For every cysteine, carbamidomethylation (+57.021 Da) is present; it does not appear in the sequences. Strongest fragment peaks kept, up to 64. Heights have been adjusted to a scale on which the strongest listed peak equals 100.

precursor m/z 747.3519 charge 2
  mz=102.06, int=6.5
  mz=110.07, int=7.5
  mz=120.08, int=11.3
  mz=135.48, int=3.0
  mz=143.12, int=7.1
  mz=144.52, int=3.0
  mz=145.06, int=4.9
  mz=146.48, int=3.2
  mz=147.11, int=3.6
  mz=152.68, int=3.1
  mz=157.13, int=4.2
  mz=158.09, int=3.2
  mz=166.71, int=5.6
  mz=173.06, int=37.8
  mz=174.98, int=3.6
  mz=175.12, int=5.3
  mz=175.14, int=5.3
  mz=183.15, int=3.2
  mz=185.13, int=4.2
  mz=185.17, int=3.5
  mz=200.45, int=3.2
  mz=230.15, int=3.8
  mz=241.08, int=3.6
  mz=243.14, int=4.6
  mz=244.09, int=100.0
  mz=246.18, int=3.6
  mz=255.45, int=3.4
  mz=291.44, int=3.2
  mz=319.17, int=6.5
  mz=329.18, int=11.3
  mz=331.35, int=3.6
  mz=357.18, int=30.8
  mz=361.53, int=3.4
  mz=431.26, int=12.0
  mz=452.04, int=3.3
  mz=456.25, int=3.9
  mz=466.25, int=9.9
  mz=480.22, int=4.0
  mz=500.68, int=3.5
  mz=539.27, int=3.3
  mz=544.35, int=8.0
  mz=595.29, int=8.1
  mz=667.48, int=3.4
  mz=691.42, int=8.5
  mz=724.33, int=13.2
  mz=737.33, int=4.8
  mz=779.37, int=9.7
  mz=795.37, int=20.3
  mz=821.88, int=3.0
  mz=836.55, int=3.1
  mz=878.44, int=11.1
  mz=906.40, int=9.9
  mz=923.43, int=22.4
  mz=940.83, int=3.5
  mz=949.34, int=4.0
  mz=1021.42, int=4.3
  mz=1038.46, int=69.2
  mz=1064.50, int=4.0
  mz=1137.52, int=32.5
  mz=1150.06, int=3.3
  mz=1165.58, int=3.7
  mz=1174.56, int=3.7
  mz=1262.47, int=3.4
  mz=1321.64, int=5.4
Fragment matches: {"imm. E": 102.06, "imm. F": 120.08, "a1": 145.06, "internal-AL-CO": 157.13, "y1-NH3": 158.09, "b1": 173.06, "y1": 175.12, "internal-AL": 185.13, "b2": 244.09, "y3": 319.17, "a3": 329.18, "b3": 357.18, "b4": 456.25, "y4": 466.25, "y5": 595.29, "y6": 724.33, "y7": 795.37, "y8-NH3": 906.40, "y8": 923.43, "y9-NH3": 1021.42, "y9": 1038.46, "y10": 1137.52, "y12": 1321.64}
Hits: {"(carb)-EALVDQAEEFSGR": "confident"}
PTMs: carbamylation on the N-terminus; Formula: C62H96N18O25; Mass error: +6.6 ppm; Bond coverage: 11 of 12; Neutral mass: 1492.689 Da

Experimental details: Organism of origin: Homo sapiens. The sample: clinical group: histologically normal; time: adult; material: liver; extract: basic reversed-phase peptide fractionation; method: basic reversed-phase fractionation, LTQ Orbitrap Velos; fraction: 05. Enzyme: trypsin. Fragmentation technique: HCD.